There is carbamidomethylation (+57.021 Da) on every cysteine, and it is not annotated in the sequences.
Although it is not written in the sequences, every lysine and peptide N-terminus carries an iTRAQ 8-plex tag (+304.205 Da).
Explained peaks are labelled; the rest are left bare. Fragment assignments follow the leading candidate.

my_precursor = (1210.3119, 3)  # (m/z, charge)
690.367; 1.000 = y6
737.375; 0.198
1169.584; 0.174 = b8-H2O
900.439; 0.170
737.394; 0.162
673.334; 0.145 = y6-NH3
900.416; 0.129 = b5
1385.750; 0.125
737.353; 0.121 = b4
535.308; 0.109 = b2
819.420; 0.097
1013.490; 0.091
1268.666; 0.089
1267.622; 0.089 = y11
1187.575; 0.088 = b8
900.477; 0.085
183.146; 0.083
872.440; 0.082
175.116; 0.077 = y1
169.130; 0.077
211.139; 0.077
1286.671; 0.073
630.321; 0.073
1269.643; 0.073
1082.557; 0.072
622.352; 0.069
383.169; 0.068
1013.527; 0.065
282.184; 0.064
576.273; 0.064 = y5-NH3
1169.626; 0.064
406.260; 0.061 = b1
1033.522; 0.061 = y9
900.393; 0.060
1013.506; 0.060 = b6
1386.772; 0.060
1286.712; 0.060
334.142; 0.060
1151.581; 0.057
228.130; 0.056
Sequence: TESDYLSSVVQPLAPVQGGEFSTLEPPSFSR
Estimated confidence: 90%
Modifications: only the fixed ones
Elemental formula: C155[13C]7H250N39[15N]O54
Monoisotopic mass: 3627.8251 Da
Bonds covered: 10 of 30
Precursor neutral mass: 3627.914 Da

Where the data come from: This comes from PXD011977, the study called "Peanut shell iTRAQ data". The sample is from Arachis hypogaea. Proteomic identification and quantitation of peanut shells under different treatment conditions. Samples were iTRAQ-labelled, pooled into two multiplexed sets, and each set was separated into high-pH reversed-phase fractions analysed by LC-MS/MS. Experimental condition: run type: fraction series; material: shell; extract: high-pH reversed-phase peptide fraction; itraq channels: mixed treatment conditions. Peptides were generated by digestion with trypsin. The experiment used TripleTOF 5600 as its mass spectrometer.